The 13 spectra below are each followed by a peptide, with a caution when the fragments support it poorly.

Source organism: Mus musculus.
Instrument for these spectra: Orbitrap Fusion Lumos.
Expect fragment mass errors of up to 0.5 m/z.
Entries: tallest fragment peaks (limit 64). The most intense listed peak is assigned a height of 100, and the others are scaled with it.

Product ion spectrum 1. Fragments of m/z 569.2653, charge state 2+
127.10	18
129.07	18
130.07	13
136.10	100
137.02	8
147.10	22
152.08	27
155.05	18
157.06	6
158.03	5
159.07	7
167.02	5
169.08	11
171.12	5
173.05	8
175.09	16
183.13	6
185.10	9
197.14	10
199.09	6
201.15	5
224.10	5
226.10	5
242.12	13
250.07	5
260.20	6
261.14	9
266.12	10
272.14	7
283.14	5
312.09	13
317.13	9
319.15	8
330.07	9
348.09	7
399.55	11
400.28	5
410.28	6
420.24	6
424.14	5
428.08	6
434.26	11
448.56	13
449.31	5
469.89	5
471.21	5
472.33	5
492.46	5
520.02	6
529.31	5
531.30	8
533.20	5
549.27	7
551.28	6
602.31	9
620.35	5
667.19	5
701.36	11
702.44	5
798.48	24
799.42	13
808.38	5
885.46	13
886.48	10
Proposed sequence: GPSPVS(ph)SEGIK
How sure: highly likely
Alternatives: GPSPVSS(ph)EGIK - less likely
Theoretical neutral mass: 1136.5115 Da
Matched intensity: 28%
Source protein: Solute carrier family 12 member 5 (Slc12a5, Q91V14)
Annotation (best match): 798.48 -> y(8)-H3PO4+; 147.10 -> y(1)+; 129.07 -> y(1)-H2O+; 155.05 -> b(2)+; 127.10 -> a(2)+; 885.46 -> y(9)-H3PO4+; 242.12 -> b(3)+; 701.36 -> y(7)-H3PO4+; 317.13 -> y(3)+; 602.31 -> y(6)-H3PO4+; 260.20 -> y(2)+; 420.24 -> b(5)-H2O+; 410.28 -> a(5)+; 224.10 -> b(3)-H2O+; 533.20 -> y(5)+; 702.44 -> y(7)-H3PO4+ M+1

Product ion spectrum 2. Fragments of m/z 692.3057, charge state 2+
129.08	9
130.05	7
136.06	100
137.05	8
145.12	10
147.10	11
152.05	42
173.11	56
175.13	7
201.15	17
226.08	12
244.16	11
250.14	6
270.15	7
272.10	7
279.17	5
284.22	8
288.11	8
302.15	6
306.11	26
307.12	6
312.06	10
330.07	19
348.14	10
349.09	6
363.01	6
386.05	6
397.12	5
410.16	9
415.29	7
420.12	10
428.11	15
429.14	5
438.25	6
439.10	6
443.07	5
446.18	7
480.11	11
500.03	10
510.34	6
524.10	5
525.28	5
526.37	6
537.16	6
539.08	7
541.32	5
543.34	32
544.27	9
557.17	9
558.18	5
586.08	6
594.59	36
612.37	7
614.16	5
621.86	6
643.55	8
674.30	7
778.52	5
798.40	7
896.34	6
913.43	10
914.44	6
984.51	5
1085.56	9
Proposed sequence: SITADGES(ph)PPTTK
How sure: almost certain
Theoretical neutral mass: 1382.5967 Da
Matched intensity: 33%
Source protein: Voltage-dependent L-type calcium channel subunit alpha-1C (Cacna1c, Q01815)
Annotation: 173.11 -> a(2)+; 543.34 -> y(5)+; 201.15 -> b(2)+; 147.10 -> y(1)+; 420.12 -> y(7)++; 913.43 -> y(9)-H3PO4+; 544.27 -> y(5)+ M+1; 129.08 -> y(1)-H2O+; 1085.56 -> y(11)-H3PO4+; 643.55 -> p-H3PO4++; 284.22 -> b(3)-H2O+; 612.37 -> y(6)-H3PO4+; 798.40 -> y(8)-H3PO4+; 446.18 -> y(4)+; 674.30 -> b(7)+; 302.15 -> b(3)+; 896.34 -> y(8)+; 526.37 -> y(5)-NH3+; 914.44 -> y(9)-H3PO4+ M+1; 525.28 -> y(5)-H2O+; 984.51 -> y(10)-H3PO4+

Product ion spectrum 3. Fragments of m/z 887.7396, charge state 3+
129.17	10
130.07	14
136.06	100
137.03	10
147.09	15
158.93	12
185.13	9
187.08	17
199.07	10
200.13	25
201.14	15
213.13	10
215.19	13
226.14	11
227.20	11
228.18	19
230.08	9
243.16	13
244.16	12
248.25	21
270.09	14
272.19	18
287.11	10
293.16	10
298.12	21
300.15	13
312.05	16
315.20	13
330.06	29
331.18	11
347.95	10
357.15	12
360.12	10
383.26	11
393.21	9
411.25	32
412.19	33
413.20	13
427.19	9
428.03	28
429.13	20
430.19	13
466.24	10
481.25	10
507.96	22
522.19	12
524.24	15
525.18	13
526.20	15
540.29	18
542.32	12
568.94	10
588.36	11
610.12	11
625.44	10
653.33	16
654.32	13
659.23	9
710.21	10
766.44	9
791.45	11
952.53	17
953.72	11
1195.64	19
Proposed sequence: QWNLTS(ph)PSEETLNEGEILEYTK
How sure: more likely than not
Alternatives: QWNLT(ph)SPSEETLNEGEILEYTK - less likely; QWNLTSPS(ph)EETLNEGEILEYTK - less likely
Source protein: Calmodulin-regulated spectrin-associated protein 2 (Camsap2, Q8C1B1)
Annotation (best match): 136.06 -> immonium Y; 412.19 -> b(3)-NH3+; 411.25 -> y(3)+; 298.12 -> b(2)-NH3+; 248.25 -> y(2)+; 1195.64 -> y(10)+; 540.29 -> y(4)+; 952.53 -> y(8)+; 653.33 -> y(5)+; 524.24 -> b(4)-H2O+; 147.09 -> y(1)+; 130.07 -> y(1)-NH3+; 315.20 -> b(2)+; 542.32 -> b(4)+; 953.72 -> y(8)+ M+1; 287.11 -> a(2)+; 129.17 -> y(1)-H2O+; 766.44 -> y(6)+; 393.21 -> y(3)-H2O+

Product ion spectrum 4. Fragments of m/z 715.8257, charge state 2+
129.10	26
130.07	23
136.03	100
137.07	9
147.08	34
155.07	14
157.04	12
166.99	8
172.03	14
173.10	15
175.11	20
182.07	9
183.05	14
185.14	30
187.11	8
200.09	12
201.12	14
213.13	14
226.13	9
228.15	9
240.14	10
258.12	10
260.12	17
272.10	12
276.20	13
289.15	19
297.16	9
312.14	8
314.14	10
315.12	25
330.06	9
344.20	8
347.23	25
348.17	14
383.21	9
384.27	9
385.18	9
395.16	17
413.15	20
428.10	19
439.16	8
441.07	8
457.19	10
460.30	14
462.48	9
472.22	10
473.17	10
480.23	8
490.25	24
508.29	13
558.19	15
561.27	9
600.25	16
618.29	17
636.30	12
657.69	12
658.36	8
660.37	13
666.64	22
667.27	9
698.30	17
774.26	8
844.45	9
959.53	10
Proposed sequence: QASSDS(ph)DSILSLK
How sure: highly likely
Theoretical neutral mass: 1429.6338 Da
Matched intensity: 23%
Source protein: Adenomatous polyposis coli protein (Apc, Q61315)
Annotation: 147.08 -> y(1)+; 129.10 -> y(1)-H2O+; 347.23 -> y(3)+; 260.12 -> y(2)+; 558.19 -> b(6)-H3PO4+; 172.03 -> a(2)+; 460.30 -> y(4)+; 183.05 -> b(2)-NH3+; 660.37 -> y(6)+; 200.09 -> b(2)+; 472.22 -> b(5)-NH3+; 959.53 -> y(9)-H3PO4+; 182.07 -> b(2)-H2O+; 844.45 -> y(8)-H3PO4+

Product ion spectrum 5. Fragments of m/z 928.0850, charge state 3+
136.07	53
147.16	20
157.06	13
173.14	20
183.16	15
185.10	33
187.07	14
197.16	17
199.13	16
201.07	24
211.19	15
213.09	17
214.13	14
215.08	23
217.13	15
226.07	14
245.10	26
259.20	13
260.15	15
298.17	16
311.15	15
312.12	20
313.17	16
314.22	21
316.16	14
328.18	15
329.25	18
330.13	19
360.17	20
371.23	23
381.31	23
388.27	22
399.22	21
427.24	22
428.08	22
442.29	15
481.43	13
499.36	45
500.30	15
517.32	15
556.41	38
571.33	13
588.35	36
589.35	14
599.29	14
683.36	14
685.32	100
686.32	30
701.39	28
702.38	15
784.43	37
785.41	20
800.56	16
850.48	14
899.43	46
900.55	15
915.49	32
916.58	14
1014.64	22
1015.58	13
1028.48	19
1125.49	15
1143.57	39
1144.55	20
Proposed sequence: ALLT(ph)PQDEECADGDTEVDVIAEQLK
How sure: highly likely
Alternatives: ALLTPQDEECADGDT(ph)EVDVIAEQLK - less likely
Theoretical neutral mass: 2781.2304 Da
Matched intensity: 34%
Source protein: DmX-like protein 2 (Dmxl2, Q8BPN8)
Annotation (best match): 1143.57 -> y(10)+; 588.35 -> y(5)+; 185.10 -> b(2)+; 915.49 -> y(8)+; 701.39 -> y(6)+; 381.31 -> b(4)-H3PO4+; 371.23 -> y(3)-NH3+; 1014.64 -> y(9)+; 388.27 -> y(3)+; 1144.55 -> y(10)+ M+1; 147.16 -> y(1)+; 298.17 -> b(3)+; 800.56 -> y(7)+; 260.15 -> y(2)+; 517.32 -> y(4)+; 702.38 -> y(6)+ M+1; 683.36 -> y(6)-H2O+; 916.58 -> y(8)+ M+1; 589.35 -> y(5)+ M+1; 850.48 -> b(8)-H3PO4+; 157.06 -> a(2)+; 259.20 -> y(4)++; 571.33 -> y(5)-NH3+; 1015.58 -> y(9)+ M+1

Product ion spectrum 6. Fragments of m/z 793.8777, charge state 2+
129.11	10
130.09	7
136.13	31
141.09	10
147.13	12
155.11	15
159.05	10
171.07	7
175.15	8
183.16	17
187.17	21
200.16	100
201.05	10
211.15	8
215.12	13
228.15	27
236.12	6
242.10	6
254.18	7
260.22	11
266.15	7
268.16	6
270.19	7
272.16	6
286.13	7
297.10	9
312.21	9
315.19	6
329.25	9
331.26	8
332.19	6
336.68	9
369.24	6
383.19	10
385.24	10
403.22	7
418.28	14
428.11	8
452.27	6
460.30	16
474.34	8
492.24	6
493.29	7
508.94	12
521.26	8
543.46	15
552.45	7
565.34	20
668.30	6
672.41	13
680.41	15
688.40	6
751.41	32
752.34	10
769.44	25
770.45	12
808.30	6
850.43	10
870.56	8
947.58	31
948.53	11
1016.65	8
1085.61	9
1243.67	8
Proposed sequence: NITGSS(ph)PVADFSAIK
How sure: highly likely
Theoretical neutral mass: 1585.7389 Da
Matched intensity: 49%
Source protein: Epidermal growth factor receptor substrate 15 (Eps15, P42567)
Annotation: 200.16 -> a(2)+; 751.41 -> y(7)+; 947.58 -> y(9)+; 228.15 -> b(2)+; 565.34 -> y(5)+; 680.41 -> y(6)+; 418.28 -> y(4)+; 508.94 -> y(10)-H3PO4++; 147.13 -> y(1)+; 948.53 -> y(9)+ M+1; 260.22 -> y(2)+; 129.11 -> y(1)-H2O+; 752.34 -> y(7)+ M+1; 850.43 -> y(8)+; 329.25 -> b(3)+; 312.21 -> b(3)-NH3+; 331.26 -> y(3)+; 474.34 -> y(9)++; 211.15 -> b(2)-NH3+; 1016.65 -> y(10)-H3PO4+; 552.45 -> y(11)-H3PO4++; 242.10 -> y(2)-H2O+; 808.30 -> a(8)+; 369.24 -> b(4)-NH3+

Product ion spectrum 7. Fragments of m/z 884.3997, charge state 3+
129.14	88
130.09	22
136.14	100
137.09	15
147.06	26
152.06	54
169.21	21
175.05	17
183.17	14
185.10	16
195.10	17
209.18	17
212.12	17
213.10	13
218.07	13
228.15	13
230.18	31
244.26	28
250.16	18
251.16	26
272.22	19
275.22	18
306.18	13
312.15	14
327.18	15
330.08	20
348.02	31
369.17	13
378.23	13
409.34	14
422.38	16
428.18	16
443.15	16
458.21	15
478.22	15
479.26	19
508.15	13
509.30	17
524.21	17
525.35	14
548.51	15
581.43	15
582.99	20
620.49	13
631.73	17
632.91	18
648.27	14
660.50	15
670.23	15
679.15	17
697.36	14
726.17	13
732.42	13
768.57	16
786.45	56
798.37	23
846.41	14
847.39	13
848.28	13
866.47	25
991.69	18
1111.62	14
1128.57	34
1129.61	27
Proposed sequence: none found

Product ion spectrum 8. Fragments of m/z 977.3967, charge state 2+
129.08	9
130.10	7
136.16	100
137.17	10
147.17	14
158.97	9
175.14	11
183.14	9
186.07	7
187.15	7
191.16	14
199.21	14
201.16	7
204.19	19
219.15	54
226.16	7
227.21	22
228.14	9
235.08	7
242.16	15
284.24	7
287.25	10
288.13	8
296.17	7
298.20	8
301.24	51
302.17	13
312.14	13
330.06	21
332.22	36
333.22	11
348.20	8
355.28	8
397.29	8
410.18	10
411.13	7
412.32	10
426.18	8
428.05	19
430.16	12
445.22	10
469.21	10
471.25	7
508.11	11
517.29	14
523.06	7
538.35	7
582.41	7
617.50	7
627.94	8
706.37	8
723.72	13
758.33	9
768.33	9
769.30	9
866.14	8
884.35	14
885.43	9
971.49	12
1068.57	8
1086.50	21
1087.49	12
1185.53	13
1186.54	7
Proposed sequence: FALLQVDS(ph)GSGS(ph)DSEPGK
How sure: about even
Alternatives: FALLQVDSGS(ph)GS(ph)DSEPGK - less likely; FALLQVDS(ph)GS(ph)GSDSEPGK - less likely
Source protein: G kinase-anchoring protein 1 (Gkap1, Q9JMB0)
Annotation (best match): 219.15 -> b(2)+; 301.24 -> y(3)+; 332.22 -> b(3)+; 204.19 -> y(2)+; 191.16 -> a(2)+; 147.17 -> y(1)+; 517.29 -> y(5)+; 430.16 -> y(4)+; 412.32 -> y(4)-H2O+; 445.22 -> b(4)+; 758.33 -> y(8)-H3PO4+; 129.08 -> y(1)-H2O+; 706.37 -> y(14)-H3PO4++; 186.07 -> y(2)-H2O+; 284.24 -> y(3)-NH3+; 201.16 -> b(2)-H2O+

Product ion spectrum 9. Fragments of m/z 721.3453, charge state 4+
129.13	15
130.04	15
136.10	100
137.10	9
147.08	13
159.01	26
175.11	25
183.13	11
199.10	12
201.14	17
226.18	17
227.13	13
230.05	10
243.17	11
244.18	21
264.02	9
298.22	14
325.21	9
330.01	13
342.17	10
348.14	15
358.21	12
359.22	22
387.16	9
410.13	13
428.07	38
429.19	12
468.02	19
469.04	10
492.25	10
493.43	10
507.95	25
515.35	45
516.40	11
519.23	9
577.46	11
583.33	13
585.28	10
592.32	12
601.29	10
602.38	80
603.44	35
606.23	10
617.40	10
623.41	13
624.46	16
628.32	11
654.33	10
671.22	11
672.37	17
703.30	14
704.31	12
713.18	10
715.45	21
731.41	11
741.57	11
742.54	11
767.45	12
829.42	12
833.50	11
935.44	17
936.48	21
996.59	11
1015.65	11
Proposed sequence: unidentified

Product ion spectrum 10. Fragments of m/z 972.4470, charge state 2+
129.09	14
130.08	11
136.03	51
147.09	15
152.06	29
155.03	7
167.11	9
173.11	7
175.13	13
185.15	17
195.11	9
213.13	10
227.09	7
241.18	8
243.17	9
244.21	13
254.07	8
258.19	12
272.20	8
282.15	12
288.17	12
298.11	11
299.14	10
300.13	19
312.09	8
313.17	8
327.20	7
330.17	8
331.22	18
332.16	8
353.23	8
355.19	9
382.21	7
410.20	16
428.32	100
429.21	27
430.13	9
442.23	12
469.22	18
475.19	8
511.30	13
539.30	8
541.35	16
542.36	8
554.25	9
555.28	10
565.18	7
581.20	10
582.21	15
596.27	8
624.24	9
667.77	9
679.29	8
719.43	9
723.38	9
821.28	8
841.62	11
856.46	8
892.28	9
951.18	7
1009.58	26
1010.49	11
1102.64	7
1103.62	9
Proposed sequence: unassigned

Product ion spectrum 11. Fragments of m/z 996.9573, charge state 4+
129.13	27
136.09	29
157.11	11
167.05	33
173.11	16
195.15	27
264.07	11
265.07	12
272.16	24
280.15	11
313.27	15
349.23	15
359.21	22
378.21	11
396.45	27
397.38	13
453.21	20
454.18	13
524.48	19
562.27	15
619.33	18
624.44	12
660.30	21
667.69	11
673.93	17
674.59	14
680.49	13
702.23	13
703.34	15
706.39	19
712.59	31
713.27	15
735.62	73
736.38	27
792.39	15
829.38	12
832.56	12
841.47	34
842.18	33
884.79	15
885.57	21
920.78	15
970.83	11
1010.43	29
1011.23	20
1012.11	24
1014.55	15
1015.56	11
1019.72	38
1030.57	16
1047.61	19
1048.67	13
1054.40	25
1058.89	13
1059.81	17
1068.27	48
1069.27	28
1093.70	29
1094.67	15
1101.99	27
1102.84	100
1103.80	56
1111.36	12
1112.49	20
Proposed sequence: no confident match

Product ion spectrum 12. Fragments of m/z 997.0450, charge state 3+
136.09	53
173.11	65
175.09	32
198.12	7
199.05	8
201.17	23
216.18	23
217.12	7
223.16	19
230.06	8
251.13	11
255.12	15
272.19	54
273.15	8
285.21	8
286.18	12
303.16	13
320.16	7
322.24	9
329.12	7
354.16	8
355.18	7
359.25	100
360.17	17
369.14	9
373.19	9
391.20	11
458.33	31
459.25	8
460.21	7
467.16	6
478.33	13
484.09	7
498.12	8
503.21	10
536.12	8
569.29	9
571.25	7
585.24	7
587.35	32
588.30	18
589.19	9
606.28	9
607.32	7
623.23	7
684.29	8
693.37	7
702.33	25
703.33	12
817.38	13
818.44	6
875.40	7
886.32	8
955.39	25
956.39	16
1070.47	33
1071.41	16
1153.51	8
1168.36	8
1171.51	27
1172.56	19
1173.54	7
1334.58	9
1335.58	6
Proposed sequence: unknown

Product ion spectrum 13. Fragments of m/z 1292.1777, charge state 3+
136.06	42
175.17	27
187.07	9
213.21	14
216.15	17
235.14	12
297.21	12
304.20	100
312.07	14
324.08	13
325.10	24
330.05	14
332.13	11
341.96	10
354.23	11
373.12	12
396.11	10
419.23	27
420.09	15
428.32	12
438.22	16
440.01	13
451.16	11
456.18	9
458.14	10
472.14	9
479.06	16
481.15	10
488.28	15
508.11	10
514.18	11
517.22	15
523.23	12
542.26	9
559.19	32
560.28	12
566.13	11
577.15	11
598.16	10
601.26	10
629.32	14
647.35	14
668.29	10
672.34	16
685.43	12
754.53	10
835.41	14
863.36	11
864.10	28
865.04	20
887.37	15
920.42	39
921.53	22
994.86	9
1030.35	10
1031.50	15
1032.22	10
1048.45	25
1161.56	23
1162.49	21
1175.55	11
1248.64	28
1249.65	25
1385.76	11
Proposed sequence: none found